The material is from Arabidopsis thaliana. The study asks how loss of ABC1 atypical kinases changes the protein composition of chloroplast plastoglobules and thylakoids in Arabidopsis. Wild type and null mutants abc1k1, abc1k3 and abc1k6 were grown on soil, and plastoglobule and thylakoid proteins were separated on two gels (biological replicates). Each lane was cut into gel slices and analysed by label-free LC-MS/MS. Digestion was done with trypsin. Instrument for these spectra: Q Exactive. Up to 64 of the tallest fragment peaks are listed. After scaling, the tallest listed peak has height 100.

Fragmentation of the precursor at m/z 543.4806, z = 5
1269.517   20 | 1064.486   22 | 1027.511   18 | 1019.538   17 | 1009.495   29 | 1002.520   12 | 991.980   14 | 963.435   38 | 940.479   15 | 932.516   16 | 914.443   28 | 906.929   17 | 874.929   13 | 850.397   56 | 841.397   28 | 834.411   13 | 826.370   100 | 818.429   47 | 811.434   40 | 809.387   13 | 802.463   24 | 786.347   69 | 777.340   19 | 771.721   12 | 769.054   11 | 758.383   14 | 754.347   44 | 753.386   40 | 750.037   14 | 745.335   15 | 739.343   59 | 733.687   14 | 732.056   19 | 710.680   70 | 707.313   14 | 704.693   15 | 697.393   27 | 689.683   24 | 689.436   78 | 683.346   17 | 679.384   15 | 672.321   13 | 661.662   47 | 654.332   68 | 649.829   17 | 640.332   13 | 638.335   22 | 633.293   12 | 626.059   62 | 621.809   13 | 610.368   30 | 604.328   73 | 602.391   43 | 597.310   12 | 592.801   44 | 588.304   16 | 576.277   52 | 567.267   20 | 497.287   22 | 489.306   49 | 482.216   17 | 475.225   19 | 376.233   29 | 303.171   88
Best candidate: VLDQKFGIIKGTM[Oxidation]TTTHSYTGDQR
Probability correct: 0.99
Other contenders: none close
Calculated mass: 2712.3541 Da
Measured neutral mass: 2712.367 Da
Labelled peaks: y4 = 475.225; y8^2+ = 482.216; y15^3+ = 567.267; y5 = 576.277; y18^3+ = 661.662; y12^2+ = 707.313; y19^3+ = 710.680; y6 = 739.343; y20^3+ = 753.386; y14-CH4SO^2+ = 754.347; y14-H2O^2+ = 777.340; y14^2+ = 786.347; y7 = 826.370; y22^3+ = 834.411; y15-H2O^2+ = 841.397; y15^2+ = 850.397; y16^2+ = 906.929; y8 = 963.435; y18^2+ = 991.980; y9 = 1064.486
Apparently also in the isolation window: KPPSSISNESLLASAK (3+), giving y5 = 489.306; y6 = 602.391; b7 = 697.393; b8 = 811.434; y9 = 932.516; b9 = 940.479; y10 = 1019.538; b10 = 1027.511